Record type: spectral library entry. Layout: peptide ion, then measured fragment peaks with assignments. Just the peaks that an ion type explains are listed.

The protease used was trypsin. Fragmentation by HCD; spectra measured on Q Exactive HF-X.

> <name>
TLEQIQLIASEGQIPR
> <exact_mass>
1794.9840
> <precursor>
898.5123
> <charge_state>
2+
m/z & intensidade & atribuição \\
857.458 & 1.000 & y8 \\
1211.688 & 0.804 & y11 \\
970.545 & 0.762 & y9 \\
272.175 & 0.632 & y2 \\
786.420 & 0.505 & y7 \\
1083.630 & 0.491 & y10 \\
472.247 & 0.397 & b4 \\
215.142 & 0.315 & b2 \\
187.147 & 0.293 & a2 \\
570.344 & 0.293 & y5 \\
258.112 & 0.244 & EQ internal \\
1324.772 & 0.240 & y12 \\
585.335 & 0.222 & b5 \\
344.185 & 0.184 & b3 \\
699.391 & 0.176 & y6 \\
242.153 & 0.163 & QI internal \\
826.482 & 0.161 & b7 \\
385.260 & 0.147 & y3 \\
175.121 & 0.139 & y1 \\
240.101 & 0.131 & EQ-H2O internal \\
371.198 & 0.126 & LEQ internal \\
713.393 & 0.116 & b6 \\
567.324 & 0.107 & b5-H2O \\
1194.664 & 0.105 & y11-NH3 \\
557.337 & 0.102 & a5 \\
454.237 & 0.101 & b4-H2O \\
101.073 & 0.100 & Q immonium \\
353.186 & 0.098 & LEQ-H2O internal \\
568.309 & 0.093 & b5-NH3 \\
370.214 & 0.086 & QIQ internal \\
197.132 & 0.082 & b2-H2O \\
808.462 & 0.076 & b7-H2O \\
326.175 & 0.073 & b3-H2O \\
Estimated confidence: high

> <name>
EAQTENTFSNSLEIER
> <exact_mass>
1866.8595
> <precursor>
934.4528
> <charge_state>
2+
m/z & intensidade & atribuição \\
947.492 & 1.000 & y8 \\
1094.560 & 0.876 & y9 \\
1309.655 & 0.849 & y11 \\
175.121 & 0.688 & y1 \\
101.073 & 0.521 & Q immonium \\
304.166 & 0.500 & y2 \\
311.139 & 0.498 & b3-H2O \\
1195.606 & 0.463 & y10 \\
417.251 & 0.456 & y3 \\
1539.754 & 0.429 & y13 \\
1438.695 & 0.362 & y12 \\
329.149 & 0.353 & b3 \\
546.297 & 0.349 & y4 \\
412.188 & 0.337 & b4-H2O \\
746.416 & 0.323 & y6 \\
860.458 & 0.306 & y7 \\
541.233 & 0.240 & b5-H2O \\
1292.625 & 0.217 & y11-NH3 \\
430.201 & 0.188 & b4 \\
230.117 & 0.187 & QT internal \\
825.395 & 0.184 & y14-H2O++ \\
756.323 & 0.180 & b7-H2O \\
183.079 & 0.179 & b2-H2O \\
659.381 & 0.169 & y5 \\
200.105 & 0.156 & AQ internal \\
212.106 & 0.143 & QT-H2O internal \\
1421.681 & 0.142 & y12-NH3 \\
Estimated confidence: high